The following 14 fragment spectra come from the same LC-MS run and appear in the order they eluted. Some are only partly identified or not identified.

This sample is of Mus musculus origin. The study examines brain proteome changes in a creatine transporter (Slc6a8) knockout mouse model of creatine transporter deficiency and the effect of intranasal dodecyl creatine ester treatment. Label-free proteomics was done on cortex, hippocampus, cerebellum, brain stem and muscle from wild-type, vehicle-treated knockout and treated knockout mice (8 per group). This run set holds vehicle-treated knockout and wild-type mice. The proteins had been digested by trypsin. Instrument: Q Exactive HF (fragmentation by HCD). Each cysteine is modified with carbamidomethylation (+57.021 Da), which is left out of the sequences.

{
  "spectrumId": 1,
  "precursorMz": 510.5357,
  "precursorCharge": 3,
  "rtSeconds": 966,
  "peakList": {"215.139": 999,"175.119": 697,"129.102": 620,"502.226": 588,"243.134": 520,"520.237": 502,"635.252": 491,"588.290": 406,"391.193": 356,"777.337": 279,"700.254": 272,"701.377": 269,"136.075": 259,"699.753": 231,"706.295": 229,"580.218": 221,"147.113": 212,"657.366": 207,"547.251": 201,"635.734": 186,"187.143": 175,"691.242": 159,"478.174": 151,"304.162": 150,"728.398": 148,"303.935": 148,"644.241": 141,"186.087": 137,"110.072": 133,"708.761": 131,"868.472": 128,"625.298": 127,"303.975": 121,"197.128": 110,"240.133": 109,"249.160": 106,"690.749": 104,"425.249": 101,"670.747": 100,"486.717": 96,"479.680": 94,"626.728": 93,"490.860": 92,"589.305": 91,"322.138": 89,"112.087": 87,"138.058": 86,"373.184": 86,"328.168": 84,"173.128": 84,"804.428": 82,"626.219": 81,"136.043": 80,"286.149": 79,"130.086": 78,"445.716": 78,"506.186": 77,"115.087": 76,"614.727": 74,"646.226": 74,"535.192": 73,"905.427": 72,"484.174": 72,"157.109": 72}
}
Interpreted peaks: 175.119: y1; 304.162: y2; 391.193: y3; 520.237: y4; 635.252: y5; 706.295: y6; 777.337: y7; 905.427: y8; 644.241: y11 2+; 708.761: y12 2+; 243.134: b2; 157.109: y1-H2O; 286.149: y2-H2O; 373.184: y3-H2O; 502.226: y4-H2O; 635.734: y11-NH3 2+; 699.753: y12-H2O 2+; 700.254: y12-NH3 2+; 215.139: a2; 112.087: imm R-NH3
First choice: LEEAEKAADESER with an iron(III) ion in place of three protons (+52.911 Da); the site is not settled 0.90

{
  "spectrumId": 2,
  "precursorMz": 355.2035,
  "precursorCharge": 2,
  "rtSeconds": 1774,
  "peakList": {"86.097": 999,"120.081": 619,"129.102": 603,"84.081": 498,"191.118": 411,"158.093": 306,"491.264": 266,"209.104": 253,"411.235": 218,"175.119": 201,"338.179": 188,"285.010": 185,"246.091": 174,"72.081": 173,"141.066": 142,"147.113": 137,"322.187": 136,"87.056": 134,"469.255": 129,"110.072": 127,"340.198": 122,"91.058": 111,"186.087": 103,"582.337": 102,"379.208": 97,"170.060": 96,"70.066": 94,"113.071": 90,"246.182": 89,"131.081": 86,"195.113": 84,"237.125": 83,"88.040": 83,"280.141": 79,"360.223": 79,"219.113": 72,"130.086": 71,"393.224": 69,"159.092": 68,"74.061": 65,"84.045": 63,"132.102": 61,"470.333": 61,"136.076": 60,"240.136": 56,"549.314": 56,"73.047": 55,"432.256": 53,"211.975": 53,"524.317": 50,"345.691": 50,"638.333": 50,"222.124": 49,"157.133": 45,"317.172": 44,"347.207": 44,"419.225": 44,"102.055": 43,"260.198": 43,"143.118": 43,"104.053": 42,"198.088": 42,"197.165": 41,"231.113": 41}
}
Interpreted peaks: 132.102: y1; 340.198: y3; 411.235: y4; 524.317: y5; 186.087: b2; 322.187: y3-H2O; 393.224: y4-H2O; 87.056: a1; 158.093: a2; 280.141: int(AHA); 86.097: imm L/I; 110.072: imm H
First choice: NALAHAL 0.50; another sequence or form 0.50

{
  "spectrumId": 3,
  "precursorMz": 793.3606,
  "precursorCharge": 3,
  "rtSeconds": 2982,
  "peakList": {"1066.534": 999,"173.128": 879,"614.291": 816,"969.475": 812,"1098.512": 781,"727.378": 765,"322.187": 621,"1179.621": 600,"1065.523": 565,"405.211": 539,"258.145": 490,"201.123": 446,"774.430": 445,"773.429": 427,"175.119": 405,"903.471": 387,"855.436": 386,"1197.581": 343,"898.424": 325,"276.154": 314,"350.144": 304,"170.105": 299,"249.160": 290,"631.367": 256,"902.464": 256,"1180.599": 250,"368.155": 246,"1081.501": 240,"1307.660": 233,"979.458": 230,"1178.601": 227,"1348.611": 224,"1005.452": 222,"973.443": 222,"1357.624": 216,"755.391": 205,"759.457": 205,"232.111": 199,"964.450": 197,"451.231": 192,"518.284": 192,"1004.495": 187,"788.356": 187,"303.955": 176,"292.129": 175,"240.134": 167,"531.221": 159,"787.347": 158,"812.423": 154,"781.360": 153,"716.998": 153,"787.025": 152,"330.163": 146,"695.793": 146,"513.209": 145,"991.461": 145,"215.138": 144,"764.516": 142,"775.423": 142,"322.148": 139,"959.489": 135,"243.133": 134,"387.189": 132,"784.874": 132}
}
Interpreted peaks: 175.119: y1; 322.187: y2; 451.231: y3; 614.291: y4; 727.378: y5; 855.436: y6; 969.475: y7; 1098.512: y8; 1197.581: y9; 1357.624: y10; 1005.452: y15 2+; 368.155: b3; 531.221: b4; 1081.501: y8-NH3; 350.144: b3-H2O; 513.209: b4-H2O; 695.793: b11-H2O 2+; 787.025: precursor-H2O 3+; 787.347: precursor-NH3 3+; 405.211: int(QIY)
First choice: ETHYM[+15.9949]VDKCVENQIYEFR via the M+1 peak 0.99
Order not shown by the fragments: E1-H3, M5-K8

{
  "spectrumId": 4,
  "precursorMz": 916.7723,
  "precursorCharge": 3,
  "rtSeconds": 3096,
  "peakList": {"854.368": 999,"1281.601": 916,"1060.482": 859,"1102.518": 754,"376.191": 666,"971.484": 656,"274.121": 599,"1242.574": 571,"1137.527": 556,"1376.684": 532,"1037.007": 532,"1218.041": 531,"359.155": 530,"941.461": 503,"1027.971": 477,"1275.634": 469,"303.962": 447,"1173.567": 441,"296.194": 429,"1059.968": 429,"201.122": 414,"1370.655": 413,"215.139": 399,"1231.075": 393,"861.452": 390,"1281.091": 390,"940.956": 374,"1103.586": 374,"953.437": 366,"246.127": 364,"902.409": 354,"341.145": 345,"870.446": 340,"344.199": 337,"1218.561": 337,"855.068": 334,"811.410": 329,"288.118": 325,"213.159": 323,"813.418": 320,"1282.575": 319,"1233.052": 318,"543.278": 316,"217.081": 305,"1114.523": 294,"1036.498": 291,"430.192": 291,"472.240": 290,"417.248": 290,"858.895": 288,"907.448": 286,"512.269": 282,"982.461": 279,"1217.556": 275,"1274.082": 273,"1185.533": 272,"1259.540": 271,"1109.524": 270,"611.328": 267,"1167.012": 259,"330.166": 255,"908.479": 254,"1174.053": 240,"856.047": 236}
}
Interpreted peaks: 376.191: y4; 854.368: y8; 982.461: y9; 1059.968: y19 2+; 1167.012: y21 2+; 1217.556: y22 2+; 1274.082: y23 2+; 201.122: b2; 1027.971: y19-CH4SO 2+; 296.194: b3-H2O; 512.269: b5-H2O; 611.328: b6-H2O; 1173.567: b12-NH3; 330.166: int(LTD); 430.192: int(DVSQ)
First choice: VTLTDVSQTSASLM[+15.9949]WEKPEHDGGSR via the M+1 peak 0.85; another sequence or form 0.15
Order not shown by the fragments: V1-T2, D5-V6, S7-E16, P18-D21, G22-R25

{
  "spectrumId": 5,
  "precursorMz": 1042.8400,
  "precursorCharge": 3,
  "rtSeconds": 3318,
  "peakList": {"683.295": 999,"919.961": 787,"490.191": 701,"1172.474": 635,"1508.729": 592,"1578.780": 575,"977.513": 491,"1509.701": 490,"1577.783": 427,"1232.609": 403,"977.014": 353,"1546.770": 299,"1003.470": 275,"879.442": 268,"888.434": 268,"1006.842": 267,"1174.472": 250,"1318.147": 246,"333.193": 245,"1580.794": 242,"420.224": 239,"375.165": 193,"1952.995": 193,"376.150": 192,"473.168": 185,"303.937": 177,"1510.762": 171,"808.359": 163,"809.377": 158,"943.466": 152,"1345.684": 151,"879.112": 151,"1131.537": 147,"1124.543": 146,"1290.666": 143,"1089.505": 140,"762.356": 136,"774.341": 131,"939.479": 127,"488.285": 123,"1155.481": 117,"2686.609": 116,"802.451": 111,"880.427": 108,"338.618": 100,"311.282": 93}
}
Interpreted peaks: 333.193: y2; 420.224: y3; 888.434: y7; 1003.470: y8; 1232.609: y10; 1345.684: y11; 1546.770: y13; 1952.995: y17; 977.014: y17 2+; 1318.147: y23 2+; 375.165: b3; 490.191: b4; 1172.474: b10; 919.961: y16-NH3 2+; 473.168: b4-NH3; 376.150: int(PYD); 683.295: int(PPGRCD); 977.513: y17 2+ isotope
First choice: NPYDPPGRCDPPVISNITKDHMTVSWK via the M+2 peak 0.90
Order not shown by the fragments: N1-Y3, P5-D10, P11-I14, S15-N16, T18-K19, H21-V24, W26-K27

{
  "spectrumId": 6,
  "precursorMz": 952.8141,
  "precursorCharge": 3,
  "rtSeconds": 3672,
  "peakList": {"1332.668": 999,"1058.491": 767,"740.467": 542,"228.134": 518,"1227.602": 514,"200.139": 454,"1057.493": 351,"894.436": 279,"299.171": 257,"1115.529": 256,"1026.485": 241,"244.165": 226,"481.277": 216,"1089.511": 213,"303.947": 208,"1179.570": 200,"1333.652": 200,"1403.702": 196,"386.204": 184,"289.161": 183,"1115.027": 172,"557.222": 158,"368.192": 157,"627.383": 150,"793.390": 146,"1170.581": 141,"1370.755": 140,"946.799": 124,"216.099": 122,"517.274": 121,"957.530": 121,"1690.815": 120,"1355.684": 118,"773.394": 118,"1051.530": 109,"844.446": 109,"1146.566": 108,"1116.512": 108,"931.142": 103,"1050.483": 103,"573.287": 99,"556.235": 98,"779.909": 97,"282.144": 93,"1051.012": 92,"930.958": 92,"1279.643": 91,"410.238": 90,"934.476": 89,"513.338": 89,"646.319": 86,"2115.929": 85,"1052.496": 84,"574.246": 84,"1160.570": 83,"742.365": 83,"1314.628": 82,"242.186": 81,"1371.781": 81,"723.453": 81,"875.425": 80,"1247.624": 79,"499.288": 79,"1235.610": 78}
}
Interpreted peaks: 289.161: y2; 517.274: y4; 646.319: y5; 793.390: y6; 894.436: y7; 1057.493: y8; 1170.581: y9; 1227.602: y10; 1355.684: y11; 1058.491: y18 2+; 1115.027: y19 2+; 1235.610: y21 2+; 228.134: b2; 299.171: b3; 386.204: b4; 499.288: b5; 627.383: b6; 740.467: b7; 1026.485: y18-CH4SO 2+; 282.144: b3-NH3; 368.192: b4-H2O; 481.277: b5-H2O; 723.453: b7-NH3; 742.365: b14-NH3 2+; 1332.668: b24-NH3 2+; 200.139: a2; 931.142: precursor-CH4SO 3+; 946.799: precursor-NH3 3+; 242.186: int(LK); 1115.529: y19 2+ isotope
First choice: NLASLKIPSAEM[+15.9949]NDKGLYTFEVENR via the M+1 peak 0.95
Order not shown by the fragments: N1-L2, P8-D14, V22-E23, N24-R25

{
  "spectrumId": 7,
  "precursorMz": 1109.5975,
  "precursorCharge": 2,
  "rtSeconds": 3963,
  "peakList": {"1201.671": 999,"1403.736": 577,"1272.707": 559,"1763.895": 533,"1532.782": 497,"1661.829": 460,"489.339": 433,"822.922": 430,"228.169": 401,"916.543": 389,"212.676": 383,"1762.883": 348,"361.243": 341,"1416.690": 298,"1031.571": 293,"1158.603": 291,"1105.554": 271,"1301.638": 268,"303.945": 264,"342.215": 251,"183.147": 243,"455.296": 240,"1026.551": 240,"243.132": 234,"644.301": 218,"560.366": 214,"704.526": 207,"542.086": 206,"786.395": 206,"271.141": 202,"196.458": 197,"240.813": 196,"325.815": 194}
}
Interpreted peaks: 361.243: y3; 489.339: y4; 560.366: y5; 916.543: y8; 1031.571: y9; 1201.671: y11; 1272.707: y12; 1403.736: y13; 1532.782: y14; 1661.829: y15; 1762.883: y16; 228.169: b2; 342.215: b3; 455.296: b4; 1301.638: b12; 1763.895: y16 isotope
First choice: VKNLTEEMAGLDENIAKLTK via the M+1 peak 0.99
Order not shown by the fragments: V1-K2, G10-L11, E13-I15, L18-K20

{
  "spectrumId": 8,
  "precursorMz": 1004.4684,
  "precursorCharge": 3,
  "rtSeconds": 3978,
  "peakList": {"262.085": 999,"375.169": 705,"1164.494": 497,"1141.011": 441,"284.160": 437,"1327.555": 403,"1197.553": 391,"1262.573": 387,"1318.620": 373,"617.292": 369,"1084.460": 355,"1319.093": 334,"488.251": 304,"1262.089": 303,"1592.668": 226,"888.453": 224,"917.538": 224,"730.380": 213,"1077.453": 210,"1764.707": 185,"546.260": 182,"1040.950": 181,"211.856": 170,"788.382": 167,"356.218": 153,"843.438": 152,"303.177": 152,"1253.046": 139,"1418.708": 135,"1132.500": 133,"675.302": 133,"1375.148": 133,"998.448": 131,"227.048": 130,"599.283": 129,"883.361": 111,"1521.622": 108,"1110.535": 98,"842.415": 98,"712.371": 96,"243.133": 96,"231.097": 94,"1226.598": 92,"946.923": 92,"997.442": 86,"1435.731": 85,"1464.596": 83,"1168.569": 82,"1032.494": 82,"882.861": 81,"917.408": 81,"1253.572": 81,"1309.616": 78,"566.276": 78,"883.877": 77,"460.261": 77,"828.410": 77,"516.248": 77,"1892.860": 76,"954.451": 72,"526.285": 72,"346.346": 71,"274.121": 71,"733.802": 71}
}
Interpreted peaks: 303.177: y3; 546.260: y5; 675.302: y6; 788.382: y7; 1077.453: y9; 1164.494: y10; 1327.555: y11; 1464.596: y12; 1521.622: y13; 1592.668: y14; 1764.707: y16; 882.861: y16 2+; 946.923: y17 2+; 997.442: y18 2+; 1040.950: y19 2+; 1084.460: y20 2+; 1141.011: y21 2+; 1197.553: y22 2+; 1262.089: y23 2+; 1318.620: y24 2+; 1375.148: y25 2+; 262.085: b2; 375.169: b3; 488.251: b4; 617.292: b5; 730.380: b6; 1418.708: b13; 842.415: b16 2+; 1168.569: b21 2+; 1132.500: y21-NH3 2+; 1253.046: y23-H2O 2+; 1253.572: y23-NH3 2+; 1309.616: y24-H2O 2+; 599.283: b5-H2O; 712.371: b6-H2O; 998.448: precursor-NH3 3+; 243.133: int(LE); 274.121: int(CI); 356.218: int(ILE); 516.248: int(CILE); 883.361: y16 2+ isotope
First choice: TCILEILSSTKGDAGHYSCEIENEAGR via the M+1 peak 0.99
Order not shown by the fragments: T1-C2, G12-D13, C19-E20, N23-E24, A25-R27

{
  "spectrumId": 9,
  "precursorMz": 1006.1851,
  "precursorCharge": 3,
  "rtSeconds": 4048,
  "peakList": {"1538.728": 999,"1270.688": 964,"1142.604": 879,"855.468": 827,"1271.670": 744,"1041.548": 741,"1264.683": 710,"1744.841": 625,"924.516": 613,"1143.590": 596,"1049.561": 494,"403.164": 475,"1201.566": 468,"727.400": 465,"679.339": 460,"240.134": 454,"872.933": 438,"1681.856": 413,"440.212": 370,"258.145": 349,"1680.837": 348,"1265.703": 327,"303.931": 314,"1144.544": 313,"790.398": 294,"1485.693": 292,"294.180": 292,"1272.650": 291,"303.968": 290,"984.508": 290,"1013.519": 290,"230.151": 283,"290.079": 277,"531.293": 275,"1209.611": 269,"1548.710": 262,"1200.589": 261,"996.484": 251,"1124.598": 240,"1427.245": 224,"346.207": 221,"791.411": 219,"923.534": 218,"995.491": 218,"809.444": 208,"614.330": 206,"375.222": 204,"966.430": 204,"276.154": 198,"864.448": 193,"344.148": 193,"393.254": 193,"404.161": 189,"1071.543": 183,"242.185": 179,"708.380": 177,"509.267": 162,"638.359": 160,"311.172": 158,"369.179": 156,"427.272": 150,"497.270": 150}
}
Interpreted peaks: 276.154: y2; 375.222: y3; 708.380: y6; 809.444: y7; 1548.710: y14; 1744.841: y16; 872.933: y16 2+; 614.330: b5; 727.400: b6; 855.468: b7; 1041.548: b8; 1142.604: b9; 1270.688: b10; 258.145: y2-H2O; 1680.837: y16-CH4SO; 1071.543: y19-H2O 2+; 1124.598: b9-H2O; 864.448: b14-NH3 2+
First choice: RNEITLQWTKPVYDGGSM[+15.9949]ITGYIVEK via the M+2 peak 0.90
Order not shown by the fragments: R1-T5, P11-V12, Y13-I19, G21-I23, E25-K26

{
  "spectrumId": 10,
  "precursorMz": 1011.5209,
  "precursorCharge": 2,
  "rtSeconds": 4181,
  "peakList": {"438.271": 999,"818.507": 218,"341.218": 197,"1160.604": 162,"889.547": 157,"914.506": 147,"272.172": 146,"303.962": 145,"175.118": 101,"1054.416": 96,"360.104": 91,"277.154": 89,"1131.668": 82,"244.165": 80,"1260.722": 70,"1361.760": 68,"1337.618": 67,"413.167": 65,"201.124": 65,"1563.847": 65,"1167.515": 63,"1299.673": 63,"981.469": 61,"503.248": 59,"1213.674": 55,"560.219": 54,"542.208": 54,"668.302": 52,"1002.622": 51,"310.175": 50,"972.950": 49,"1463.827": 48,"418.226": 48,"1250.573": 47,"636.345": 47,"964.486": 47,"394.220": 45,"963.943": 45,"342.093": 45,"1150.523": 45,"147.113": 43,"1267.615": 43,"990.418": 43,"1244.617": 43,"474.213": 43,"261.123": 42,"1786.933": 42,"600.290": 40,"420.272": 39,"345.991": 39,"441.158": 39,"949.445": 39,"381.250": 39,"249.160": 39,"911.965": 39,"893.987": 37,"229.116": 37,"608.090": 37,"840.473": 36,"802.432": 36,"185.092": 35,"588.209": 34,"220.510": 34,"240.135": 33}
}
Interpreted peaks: 147.113: y1; 244.165: y2; 341.218: y3; 438.271: y4; 818.507: y8; 889.547: y9; 1002.622: y10; 1131.668: y11; 1260.722: y12; 1361.760: y13; 1563.847: y15; 360.104: b3; 560.219: b5; 342.093: b3-H2O; 441.158: b4-H2O; 542.208: b5-H2O; 201.124: int(VT); 240.135: int(APA); 381.250: int(PALV)
First choice: EDDVTTTEELAPALVPPPK 0.99
Precursor mass error: +3.4 ppm | Cleavage: one end was not made by the enzyme | Order not shown by the fragments: E1-D3, P12-V15

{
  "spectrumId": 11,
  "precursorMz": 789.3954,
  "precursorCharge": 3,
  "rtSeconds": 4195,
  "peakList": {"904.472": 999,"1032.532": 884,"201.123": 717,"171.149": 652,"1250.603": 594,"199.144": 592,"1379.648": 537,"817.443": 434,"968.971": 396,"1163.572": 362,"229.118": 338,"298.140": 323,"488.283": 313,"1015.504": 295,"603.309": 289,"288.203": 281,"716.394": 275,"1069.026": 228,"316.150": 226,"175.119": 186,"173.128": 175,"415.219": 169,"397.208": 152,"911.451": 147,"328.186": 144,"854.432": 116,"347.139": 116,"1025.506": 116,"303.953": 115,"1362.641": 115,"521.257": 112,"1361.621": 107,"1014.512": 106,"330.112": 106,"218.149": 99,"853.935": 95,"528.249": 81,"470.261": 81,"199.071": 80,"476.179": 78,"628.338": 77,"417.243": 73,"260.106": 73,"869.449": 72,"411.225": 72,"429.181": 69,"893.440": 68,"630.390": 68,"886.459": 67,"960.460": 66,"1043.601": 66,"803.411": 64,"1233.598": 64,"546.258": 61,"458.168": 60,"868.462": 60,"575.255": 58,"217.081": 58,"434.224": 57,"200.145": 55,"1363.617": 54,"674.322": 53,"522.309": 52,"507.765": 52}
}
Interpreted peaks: 218.149: y2; 434.224: y4; 521.257: y5; 893.440: y9; 803.411: y15 2+; 853.935: y16 2+; 911.451: y17 2+; 968.971: y18 2+; 1025.506: y19 2+; 1069.026: y20 2+; 229.118: b2; 316.150: b3; 960.460: y18-NH3 2+; 298.140: b3-H2O; 411.225: b4-H2O; 201.123: a2; 260.106: int(AMG); 854.432: y16 2+ isotope
First choice: DLSIDDTSQIRVEAMGISSEAK via the M+1 peak 0.90
Order not shown by the fragments: D1-L2, S8-E13, A14-I17, S19-E20, A21-K22

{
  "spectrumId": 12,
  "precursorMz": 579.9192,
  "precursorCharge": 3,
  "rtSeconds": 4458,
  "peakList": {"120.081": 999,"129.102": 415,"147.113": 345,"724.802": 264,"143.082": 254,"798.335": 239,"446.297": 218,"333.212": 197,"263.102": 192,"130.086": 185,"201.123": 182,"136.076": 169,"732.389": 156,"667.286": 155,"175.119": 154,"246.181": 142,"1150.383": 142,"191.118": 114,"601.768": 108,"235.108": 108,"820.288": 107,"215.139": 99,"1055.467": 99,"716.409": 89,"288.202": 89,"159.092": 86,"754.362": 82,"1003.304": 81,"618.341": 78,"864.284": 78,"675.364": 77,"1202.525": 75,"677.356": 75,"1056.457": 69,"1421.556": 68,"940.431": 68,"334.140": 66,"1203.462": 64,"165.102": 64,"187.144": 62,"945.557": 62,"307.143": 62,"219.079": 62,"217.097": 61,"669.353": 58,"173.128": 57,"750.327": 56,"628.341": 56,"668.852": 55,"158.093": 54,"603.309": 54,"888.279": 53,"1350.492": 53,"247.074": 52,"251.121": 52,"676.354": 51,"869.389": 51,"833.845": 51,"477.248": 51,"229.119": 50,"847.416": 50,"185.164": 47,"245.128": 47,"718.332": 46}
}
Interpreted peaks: 147.113: y1; 246.181: y2; 333.212: y3; 446.297: y4; 618.341: y6; 675.364: y7; 732.389: y8; 869.389: y9; 940.431: y10; 1055.467: y11; 1202.525: y12; 601.768: y12 2+; 667.286: y13 2+; 724.802: y14 2+; 798.335: y15 2+; 833.845: y16 2+; 143.082: b2; 129.102: y1-H2O; 130.086: y1-NH3; 215.139: y4-NH3 2+; 173.128: int(IS-CO); 201.123: int(IS); 219.079: int(DM-CO); 229.119: int(DI); 235.108: int(FD-CO); 247.074: int(DM); 263.102: int(FD); 334.140: int(AFD); 120.081: imm F
First choice: AAFDMFDADGGGDISVK with a sodium ion in place of a proton (+21.982 Da); the site is not settled 0.90

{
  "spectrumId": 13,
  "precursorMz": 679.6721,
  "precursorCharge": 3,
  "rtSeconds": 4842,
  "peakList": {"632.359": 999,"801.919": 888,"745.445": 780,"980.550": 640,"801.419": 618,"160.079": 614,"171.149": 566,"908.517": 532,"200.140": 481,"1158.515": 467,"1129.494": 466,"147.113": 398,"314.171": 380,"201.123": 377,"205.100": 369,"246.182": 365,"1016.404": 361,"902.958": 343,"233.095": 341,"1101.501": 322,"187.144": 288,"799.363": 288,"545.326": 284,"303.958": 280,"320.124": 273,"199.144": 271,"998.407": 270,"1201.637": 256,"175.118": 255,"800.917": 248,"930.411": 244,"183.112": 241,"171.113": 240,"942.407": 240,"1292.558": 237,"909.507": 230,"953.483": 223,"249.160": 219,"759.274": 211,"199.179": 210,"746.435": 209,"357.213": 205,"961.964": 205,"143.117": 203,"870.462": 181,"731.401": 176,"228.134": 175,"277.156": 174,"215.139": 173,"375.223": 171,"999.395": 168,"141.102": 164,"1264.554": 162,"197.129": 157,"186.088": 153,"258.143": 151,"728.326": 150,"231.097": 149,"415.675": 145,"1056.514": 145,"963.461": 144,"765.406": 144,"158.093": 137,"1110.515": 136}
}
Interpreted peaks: 147.113: y1; 246.182: y2; 375.223: y3; 545.326: y5; 632.359: y6; 745.445: y7; 908.517: y8; 902.958: y16 2+; 953.483: y17 2+; 233.095: b2; 759.274: b6; 1016.404: b9; 1129.494: b10; 1292.558: b11; 357.213: y3-H2O; 998.407: b9-H2O; 205.100: a2; 1101.501: a10; 258.143: int(VAS)
First choice: MTFENNVASLYLSGIEVK and a sodium ion in place of a proton (+21.982 Da), position not fixed by the fragments 0.90

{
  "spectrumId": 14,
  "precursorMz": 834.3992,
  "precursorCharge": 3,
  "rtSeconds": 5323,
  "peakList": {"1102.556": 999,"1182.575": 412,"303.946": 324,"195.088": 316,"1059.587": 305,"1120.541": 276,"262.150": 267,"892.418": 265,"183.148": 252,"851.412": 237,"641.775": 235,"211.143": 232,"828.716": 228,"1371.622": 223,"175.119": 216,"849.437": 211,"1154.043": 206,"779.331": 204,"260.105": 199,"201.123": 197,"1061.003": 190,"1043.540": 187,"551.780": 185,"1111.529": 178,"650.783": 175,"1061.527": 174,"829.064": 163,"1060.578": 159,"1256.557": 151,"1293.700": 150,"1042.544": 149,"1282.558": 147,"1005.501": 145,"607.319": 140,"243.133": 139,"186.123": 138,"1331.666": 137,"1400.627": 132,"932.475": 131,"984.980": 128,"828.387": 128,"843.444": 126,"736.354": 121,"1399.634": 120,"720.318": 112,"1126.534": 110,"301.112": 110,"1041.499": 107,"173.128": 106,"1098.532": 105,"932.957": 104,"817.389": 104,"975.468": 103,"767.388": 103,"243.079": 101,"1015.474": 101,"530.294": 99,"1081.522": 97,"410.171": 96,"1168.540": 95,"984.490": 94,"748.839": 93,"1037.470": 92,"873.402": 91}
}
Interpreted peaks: 175.119: y1; 262.150: y2; 779.331: y6; 892.418: y7; 1005.501: y8; 1102.556: y9; 551.780: y9 2+; 1061.003: y17 2+; 1154.043: y18 2+; 1182.575: y19 2+; 195.088: b2; 873.402: b7; 650.783: b10 2+; 1399.634: b11; 748.839: b12 2+; 1120.541: b18 2+; 1282.558: b10-H2O; 641.775: b10-H2O 2+; 1111.529: b18-H2O 2+; 828.387: precursor-H2O 3+; 828.716: precursor-NH3 3+; 173.128: int(TV-CO); 183.148: int(PL-CO); 201.123: int(TV); 211.143: int(PL); 243.133: int(EL); 1400.627: b11 isotope
First choice: HGWEELVYYTVPLIQEMESR plus a sodium ion in place of a proton (+21.982 Da), site not determined 0.90